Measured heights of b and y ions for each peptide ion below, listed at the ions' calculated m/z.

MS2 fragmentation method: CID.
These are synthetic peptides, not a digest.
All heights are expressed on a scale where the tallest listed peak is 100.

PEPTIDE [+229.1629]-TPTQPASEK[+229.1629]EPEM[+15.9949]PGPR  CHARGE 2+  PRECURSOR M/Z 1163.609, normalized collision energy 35
331.218	3	b1
426.246	12	y4
529.318	7	b3
573.281	14	y5
643.342	3	y9^2
657.377	33	b4
699.903	3	b9^2
754.430	3	b5
764.425	3	b10^2
786.898	3	y12^2
799.377	36	y7
825.467	9	b6
835.424	13	y13^2
877.472	6	b12^2
912.499	13	b7
928.419	4	y8
949.978	1	y15^2
950.990	4	b13^2
998.504	100	y16^2
1041.541	32	b8
1076.553	9	b16^2
1285.677	14	y9
1398.799	12	b9
1414.720	3	y10
1501.752	6	y11
1527.842	65	b10
1572.789	1	y12
1669.842	29	y13
1753.937	35	b12
1900.973	4	b13
1996.001	10	y16

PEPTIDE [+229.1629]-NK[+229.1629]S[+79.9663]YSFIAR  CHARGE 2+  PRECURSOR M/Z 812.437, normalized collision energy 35
246.156	5	y2
344.213	5	b1
359.240	13	y3
378.706	2	y6^2
506.309	32	y4
516.270	4	b4^2
559.786	2	b5^2
593.341	34	y5
633.320	3	b6^2
640.834	20	y8^2
689.862	7	b7^2
701.471	24	b2
725.381	18	b8^2
756.404	100	y6
868.469	1	b3
923.402	12	y7
1031.533	4	b4
1118.565	4	b5
1265.633	8	b6
1280.660	14	y8
1378.717	12	b7
1449.754	19	b8

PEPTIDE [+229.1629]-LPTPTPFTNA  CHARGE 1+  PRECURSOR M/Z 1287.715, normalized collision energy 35
440.307	2	b2
541.355	27	b3
549.267	49	y5
650.314	2	y6
739.455	50	b5
747.367	53	y7
848.415	6	y8
945.468	100	y9
983.576	18	b7
1084.624	17	b8
1198.667	39	b9

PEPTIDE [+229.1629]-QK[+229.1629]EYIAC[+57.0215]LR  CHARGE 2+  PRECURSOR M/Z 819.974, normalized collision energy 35
288.203	5	y2
358.229	17	b1
448.234	9	y3
504.300	53	b4^2
519.271	22	y4
560.842	55	b5^2
596.361	66	b6^2
632.355	17	y5
641.363	31	y8^2
676.376	95	b7^2
715.487	35	b2
732.918	65	b8^2
795.418	100	y6
844.529	67	b3
924.461	31	y7
1007.593	38	b4
1120.677	43	b5
1191.714	38	b6
1281.719	32	y8
1351.744	21	b7
1464.828	43	b8

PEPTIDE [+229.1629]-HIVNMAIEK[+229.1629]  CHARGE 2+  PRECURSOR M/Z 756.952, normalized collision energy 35
345.223	9	y4^2
367.229	53	b1
376.276	78	y1
412.736	4	b5^2
448.255	2	b6^2
480.313	53	b2
504.797	7	b7^2
505.318	42	y2
569.318	4	b8^2
573.841	2	y8^2
579.382	44	b3
618.402	33	y3
689.440	58	y4
693.424	87	b4
820.480	31	y5
824.465	36	b5
895.502	42	b6
934.523	76	y6
1008.586	33	b7
1033.591	100	y7
1137.629	44	b8
1146.675	69	y8

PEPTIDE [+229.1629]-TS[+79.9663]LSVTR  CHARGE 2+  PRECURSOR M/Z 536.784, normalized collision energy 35
175.119	25	y1
276.167	23	y2
288.179	2	y5^2
331.218	5	b1
371.678	3	y6^2
375.235	21	y3
462.267	33	y4
498.216	31	b2
575.351	100	y5
611.300	5	b3
698.332	7	b4
742.349	3	y6
797.401	4	b5
898.448	7	b6

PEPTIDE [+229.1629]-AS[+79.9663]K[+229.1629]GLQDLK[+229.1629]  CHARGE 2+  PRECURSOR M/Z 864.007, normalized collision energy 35
301.207	4	b1
376.276	21	y1
441.746	1	b4^2
468.206	6	b2
489.360	100	y2
604.387	13	y3
619.831	6	b7^2
630.408	12	y7^2
676.373	11	b8^2
713.907	4	y8^2
732.445	11	y4
825.464	14	b3
845.529	23	y5
882.485	3	b4
902.551	15	y6
995.569	5	b5
1123.628	7	b6
1238.655	60	b7
1259.809	21	y7
1351.739	8	b8

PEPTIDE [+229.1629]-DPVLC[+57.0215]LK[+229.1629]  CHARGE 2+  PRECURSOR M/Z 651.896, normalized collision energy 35
345.197	72	b1
376.276	22	y1
442.250	4	b2
479.801	5	y6^2
489.360	13	y2
541.318	18	b3
654.402	1	b4
762.474	21	y4
814.433	8	b5
861.543	3	y5
927.517	7	b6
958.596	100	y6

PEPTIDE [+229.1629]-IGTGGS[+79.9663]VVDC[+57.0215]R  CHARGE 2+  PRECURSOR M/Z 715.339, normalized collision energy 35
335.150	100	y2
343.254	7	b1
400.276	4	b2
450.177	6	y3
501.323	5	b3
515.705	2	y9^2
544.216	2	y10^2
549.245	6	y4
558.345	4	b4
615.366	8	b5
648.313	18	y5
782.365	3	b6
815.312	4	y6
872.333	1	y7
881.433	2	b7
929.355	6	y8
980.502	8	b8
1030.402	3	y9
1087.424	3	y10
1095.528	45	b9
1255.559	8	b10

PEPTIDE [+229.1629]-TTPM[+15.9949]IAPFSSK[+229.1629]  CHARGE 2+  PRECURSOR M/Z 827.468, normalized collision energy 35
331.218	15	b1
376.276	11	y1
432.266	48	b2
433.253	11	y6^2
463.308	11	y2
550.340	11	y3
676.354	11	b4
697.408	11	y4
789.438	19	b5
794.461	100	y5
860.475	33	b6
865.498	44	y6
978.582	15	y7
1104.596	4	b8
1222.670	48	y9
1323.718	7	y10

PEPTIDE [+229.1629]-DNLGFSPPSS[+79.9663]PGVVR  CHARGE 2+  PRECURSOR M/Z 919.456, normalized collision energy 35
274.187	2	y2
345.197	17	b1
373.256	3	y3
430.277	3	y4
459.240	9	b2
488.237	3	y9^2
527.330	100	y5
531.753	2	y10^2
572.324	14	b3
605.287	4	y11^2
629.346	11	b4
633.798	4	y12^2
690.340	7	y13^2
694.328	4	y6
747.361	10	y14^2
776.414	29	b5
781.360	12	y7
863.446	87	b6
878.413	66	y8
960.499	7	b7
975.466	40	y9
1057.552	4	b8
1062.498	10	y10
1144.584	8	b9
1209.566	5	y11
1266.588	5	y12
1311.582	2	b10
1379.672	3	y13
1408.635	2	b11
1465.656	1	b12
1493.715	8	y14
1564.725	6	b13
1663.793	7	b14

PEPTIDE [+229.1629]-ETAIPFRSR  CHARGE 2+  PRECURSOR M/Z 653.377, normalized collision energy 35
262.151	8	y2
331.690	12	y5^2
359.213	36	b1
460.260	16	b2
474.275	24	y8^2
522.806	44	b7^2
531.298	100	b3
565.320	4	y4
566.322	36	b8^2
662.373	36	y5
775.457	12	y6
846.494	12	y7
888.503	12	b6
947.542	32	y8
1044.604	8	b7
1131.636	24	b8

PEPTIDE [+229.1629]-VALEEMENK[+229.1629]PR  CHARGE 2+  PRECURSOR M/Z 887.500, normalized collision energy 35
272.172	7	y2
329.239	46	b1
400.276	53	b2
502.281	4	y6^2
513.360	40	b3
566.803	6	y7^2
629.430	17	y3
631.324	4	y8^2
642.402	62	b4
687.866	6	y9^2
723.385	18	y10^2
743.473	100	y4
751.918	56	b9^2
771.445	65	b5
800.444	21	b10^2
872.515	19	y5
902.485	22	b6
1003.556	68	y6
1031.528	55	b7
1132.598	57	y7
1145.571	16	b8
1261.641	50	y8
1374.725	36	y9
1445.762	78	y10
1502.829	16	b9
1599.882	12	b10

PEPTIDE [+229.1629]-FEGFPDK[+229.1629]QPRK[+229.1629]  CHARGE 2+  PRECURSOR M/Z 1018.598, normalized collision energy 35
376.276	15	y1
377.239	8	b1
506.281	10	b2
557.877	35	y5^2
563.303	4	b3
629.430	7	y3
663.917	7	y7^2
710.371	21	b4
737.451	3	y8^2
752.914	2	b9^2
757.488	7	y4
765.961	53	y9^2
807.424	2	b5
830.964	24	b10^2
922.451	75	b6
1114.746	100	y5
1229.773	2	y6
1279.709	12	b7
1326.826	26	y7
1407.767	3	b8
1473.894	1	y8
1530.916	14	y9
1659.958	5	y10
1660.921	9	b10